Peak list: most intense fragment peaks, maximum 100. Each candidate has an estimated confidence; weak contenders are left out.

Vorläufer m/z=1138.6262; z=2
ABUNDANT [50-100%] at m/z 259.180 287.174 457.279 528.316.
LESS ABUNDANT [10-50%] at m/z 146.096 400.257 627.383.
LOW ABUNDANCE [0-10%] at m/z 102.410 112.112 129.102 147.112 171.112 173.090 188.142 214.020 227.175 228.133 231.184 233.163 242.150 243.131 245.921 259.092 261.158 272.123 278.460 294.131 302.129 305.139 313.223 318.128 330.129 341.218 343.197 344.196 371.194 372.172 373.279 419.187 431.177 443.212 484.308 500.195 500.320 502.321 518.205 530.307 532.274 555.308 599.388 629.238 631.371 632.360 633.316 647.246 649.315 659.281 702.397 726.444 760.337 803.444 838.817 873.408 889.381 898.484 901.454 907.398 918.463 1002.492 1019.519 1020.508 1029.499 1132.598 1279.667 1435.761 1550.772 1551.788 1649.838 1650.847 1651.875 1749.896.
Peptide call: [+26.0157]-IFLGAVVDGVFLTDTAEELLK
How sure: highly likely
Calculated monoisotopic mass: 2275.2352 Da
Precursor error: +1.2 ppm
Intensity explained: 84%
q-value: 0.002
Residues whose order the peaks leave open: I1-F2
Labelled peaks: a1 at 112.112, y1-H2O at 129.102, y1 at 147.112, LG internal at 171.112, TA internal at 173.090, LL internal at 227.175, GAV internal at 228.133, FL-CO internal at 233.163, LGA internal at 242.150, EL internal at 243.131, EE internal at 259.092, a2 at 259.180, FL internal at 261.158, VDG internal at 272.123, b2 at 287.174, TDT internal at 318.128, AEE internal at 330.129, LGAV internal at 341.218, EEL internal at 372.172, y3 at 373.279, b3 at 400.257, DGVF internal at 419.187, TAEE internal at 431.177, AEEL internal at 443.212, b4 at 457.279, y4-H2O at 484.308, a5 at 500.320, y4 at 502.321, b5 at 528.316, a6 at 599.388, b6 at 627.383, y5 at 631.371, y6 at 702.397, b7 at 726.444, y7 at 803.444, b9 at 898.484, y8-NH3 at 901.454, y8 at 918.463, y9-NH3 at 1002.492, y9 at 1019.519, y10 at 1132.598, y11 at 1279.667, y13 at 1435.761, y14 at 1550.772, y14 iso1 at 1551.788, y15 at 1649.838, y15 iso1 at 1650.847

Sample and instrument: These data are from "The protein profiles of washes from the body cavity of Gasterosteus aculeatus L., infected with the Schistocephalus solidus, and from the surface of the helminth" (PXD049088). Organisms in this study: Gasterosteus aculeatus and Schistocephalus solidus. Sample conditions: setting: wild-caught, freshwater lake. The proteins had been digested by trypsin. Spectra were acquired on Q Exactive HF-X.